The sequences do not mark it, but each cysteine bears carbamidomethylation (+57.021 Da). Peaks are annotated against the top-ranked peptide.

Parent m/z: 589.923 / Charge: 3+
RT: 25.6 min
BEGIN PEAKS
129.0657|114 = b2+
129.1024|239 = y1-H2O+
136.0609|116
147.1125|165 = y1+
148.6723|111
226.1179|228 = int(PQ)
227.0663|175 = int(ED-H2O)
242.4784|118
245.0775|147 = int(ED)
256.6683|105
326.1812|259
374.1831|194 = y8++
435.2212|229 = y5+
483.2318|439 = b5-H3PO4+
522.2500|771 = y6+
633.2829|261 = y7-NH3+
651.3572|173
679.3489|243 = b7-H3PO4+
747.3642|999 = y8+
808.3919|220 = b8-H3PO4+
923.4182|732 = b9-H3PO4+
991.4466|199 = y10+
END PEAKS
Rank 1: AGS[+79.9663]REPVEDPQSGSSGK
Confidence: 99%
Mods: phosphorylation on S3; Elemental formula: C67H111N22O32P; Calculated monoisotopic mass: 1766.7472 Da; Intensity explained: 86%; Bond coverage: 6 of 16; From protein: Leucine-rich repeat flightless-interacting protein 1 (Lrrfip1, Q3UZ39); Protein positions: 612-628; Precursor neutral mass: 1766.747 Da; Residues the ladder does not order: A1-G2, S3-V7, E8-D9, P10-Q11, G13-G16

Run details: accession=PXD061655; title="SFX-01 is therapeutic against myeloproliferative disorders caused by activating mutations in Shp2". Source species: Mus musculus. CD11b+ bone marrow cells lysed in 8 M urea with phosphatase inhibitors; 110 µg protein trypsin-digested; desalting and TiO2 phosphopeptide enrichment on AssayMAP Bravo; nanoLC (60 min gradient) on Q Exactive Plus, data-dependent top15. Recorded for this sample: material: CD11b+ myeloid bone marrow cells; genotype: Ptpn11 D61G heterozygous; time: 2 h; medium: serum-free medium; extract: TiO2-enriched phosphopeptides. The sample was digested using trypsin.